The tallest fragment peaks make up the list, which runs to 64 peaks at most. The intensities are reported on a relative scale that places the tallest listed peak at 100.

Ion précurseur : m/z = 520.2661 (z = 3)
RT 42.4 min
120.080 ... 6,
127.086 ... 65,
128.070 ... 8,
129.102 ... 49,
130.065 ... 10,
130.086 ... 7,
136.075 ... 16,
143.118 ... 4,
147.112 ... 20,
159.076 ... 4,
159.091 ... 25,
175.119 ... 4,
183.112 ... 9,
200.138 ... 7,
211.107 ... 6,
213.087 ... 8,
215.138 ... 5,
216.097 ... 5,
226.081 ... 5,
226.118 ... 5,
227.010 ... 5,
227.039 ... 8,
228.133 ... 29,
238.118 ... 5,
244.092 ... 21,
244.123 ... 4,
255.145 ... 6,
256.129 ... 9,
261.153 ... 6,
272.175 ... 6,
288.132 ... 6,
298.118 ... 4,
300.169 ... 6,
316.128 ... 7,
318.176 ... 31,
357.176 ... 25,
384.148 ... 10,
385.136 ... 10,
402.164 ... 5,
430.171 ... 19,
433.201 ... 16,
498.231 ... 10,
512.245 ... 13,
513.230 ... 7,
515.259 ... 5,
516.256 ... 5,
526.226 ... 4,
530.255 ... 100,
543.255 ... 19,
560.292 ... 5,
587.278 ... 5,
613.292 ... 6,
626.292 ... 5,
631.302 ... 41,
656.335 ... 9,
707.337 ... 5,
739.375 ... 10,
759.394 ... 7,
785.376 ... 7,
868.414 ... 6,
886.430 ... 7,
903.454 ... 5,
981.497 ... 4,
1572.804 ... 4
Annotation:
- y1, 147.11
- y2, 261.15
- y3, 318.18
- y4, 433.20
- y5, 530.26
- y6, 631.30
- y8, 903.45
- b2, 228.13
- b3, 357.18
- b4, 543.26
- b5, 656.34
- y1-H2O, 129.10
- y1-NH3, 130.09
- y5-H2O, 512.25
- y5-NH3, 513.23
- y6-H2O, 613.29
- y7-NH3, 785.38
- y8-NH3, 886.43
- b2-NH3, 211.11
- b4-NH3, 526.23
- b6-H2O, 739.38
- a2, 200.14
- a4, 515.26
- PD internal, 213.09
- LT internal, 215.14
- NE-CO internal, 216.10
- NE-H2O internal, 226.08
- NE internal, 244.09
- WL-CO internal, 272.18
- EW-CO internal, 288.13
- EW-H2O internal, 298.12
- WL internal, 300.17
- EW internal, 316.13
- PDGN internal, 384.15
- NEW internal, 430.17
- Imm-W, 159.09
What it could be:
  INEWLTK[Carbamyl]TPDGNK (confidence 0.90)
Modifications: carbamylation on K7
Formula: C68H107N19O23
Precursor mass error: -1.4 ppm
Intensity explained: 70%
From protein: Caldesmon (CALD1, Q05682)
Species: Homo sapiens
Precursor neutral mass: 1557.776 Da

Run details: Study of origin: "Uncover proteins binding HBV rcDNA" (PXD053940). In terms of species, the sample is from Homo sapiens. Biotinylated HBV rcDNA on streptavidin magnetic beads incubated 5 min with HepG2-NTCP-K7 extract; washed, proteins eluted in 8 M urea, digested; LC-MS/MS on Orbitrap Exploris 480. The sample: strain: HepG2-NTCP-K7; material: cell extract; time: 5 min; extract: streptavidin bead pull-down, urea elution. Proteins were subjected to digestion with trypsin. Run on Orbitrap Exploris 480, fragmented with HCD.